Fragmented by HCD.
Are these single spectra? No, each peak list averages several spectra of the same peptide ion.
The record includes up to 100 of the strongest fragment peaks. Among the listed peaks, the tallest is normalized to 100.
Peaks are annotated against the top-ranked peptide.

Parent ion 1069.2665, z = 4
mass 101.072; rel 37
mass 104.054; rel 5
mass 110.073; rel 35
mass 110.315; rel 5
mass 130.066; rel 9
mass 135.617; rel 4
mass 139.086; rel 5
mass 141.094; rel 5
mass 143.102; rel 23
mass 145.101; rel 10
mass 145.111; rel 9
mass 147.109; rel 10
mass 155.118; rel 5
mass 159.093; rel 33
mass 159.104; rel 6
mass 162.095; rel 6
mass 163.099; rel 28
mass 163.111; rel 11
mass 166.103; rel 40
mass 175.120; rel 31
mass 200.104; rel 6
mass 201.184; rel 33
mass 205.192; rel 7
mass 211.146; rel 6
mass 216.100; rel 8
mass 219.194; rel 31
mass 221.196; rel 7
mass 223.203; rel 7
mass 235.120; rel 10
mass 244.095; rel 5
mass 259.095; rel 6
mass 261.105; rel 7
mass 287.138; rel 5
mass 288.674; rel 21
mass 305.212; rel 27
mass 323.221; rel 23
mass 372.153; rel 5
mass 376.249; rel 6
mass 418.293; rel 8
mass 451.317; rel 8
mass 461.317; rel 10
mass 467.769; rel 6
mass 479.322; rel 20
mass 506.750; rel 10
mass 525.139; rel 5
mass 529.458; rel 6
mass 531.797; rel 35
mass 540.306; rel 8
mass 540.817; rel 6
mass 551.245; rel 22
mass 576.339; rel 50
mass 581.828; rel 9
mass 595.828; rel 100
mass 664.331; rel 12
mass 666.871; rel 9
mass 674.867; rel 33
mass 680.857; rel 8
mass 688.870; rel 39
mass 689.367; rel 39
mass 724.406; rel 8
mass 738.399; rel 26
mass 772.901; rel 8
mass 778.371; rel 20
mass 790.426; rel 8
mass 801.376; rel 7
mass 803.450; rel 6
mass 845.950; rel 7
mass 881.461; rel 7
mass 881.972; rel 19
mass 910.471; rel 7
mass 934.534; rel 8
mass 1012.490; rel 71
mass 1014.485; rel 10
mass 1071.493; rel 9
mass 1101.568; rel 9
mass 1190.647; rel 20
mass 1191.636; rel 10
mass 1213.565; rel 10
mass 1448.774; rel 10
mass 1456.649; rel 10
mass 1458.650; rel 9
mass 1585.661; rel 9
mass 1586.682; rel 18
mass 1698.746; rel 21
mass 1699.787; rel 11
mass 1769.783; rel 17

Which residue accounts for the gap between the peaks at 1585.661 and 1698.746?
Peak-to-peak difference 113.085; matches leucine or isoleucine (L/I), residue mass 113.084.

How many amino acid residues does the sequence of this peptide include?
Number of residues: 36.

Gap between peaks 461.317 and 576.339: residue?
The difference is 115.022, which corresponds to asparagine (N) with deamidation, residue mass 115.027.

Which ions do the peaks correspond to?
175.120 y1, 551.245 y5, 664.331 y6, 778.371 y7, 1012.490 y9, 506.750 y9^2+, 1213.565 y11, 1456.649 y13, 1585.661 y14, 1698.746 y15, 1769.783 y16, 1071.493 y19^2+, 461.317 b1, 576.339 b2, 288.674 b2^2+, 934.534 b6, 467.769 b6^2+, 531.797 b7^2+, 1190.647 b8, 595.828 b8^2+, 688.870 b9^2+, 738.399 b10^2+, 845.950 b12^2+, 881.461 b13^2+, 772.901 b11-H2O^2+, 200.104 internal QA, 216.100 internal SQ, 235.120 internal PH, 244.095 internal QD, 287.138 internal SQA, 372.153 internal GAQD, 101.072 imm Q, 104.054 imm M, 110.073 imm H, 159.093 imm W, 305.212 cleaved tag, 689.367 b9^2+ iso1, 1191.636 b8 iso1

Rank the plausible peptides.
[iTRAQ8plex]-RN[Deamidated]GTTVQQWVSQAGAQDC[Carbamidomethyl]VLALENESNPHNLGGMMR (prob. 99%)

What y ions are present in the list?
y1, y5, y6, y7, y9, y11, y13, y14, y15, y16 and y19.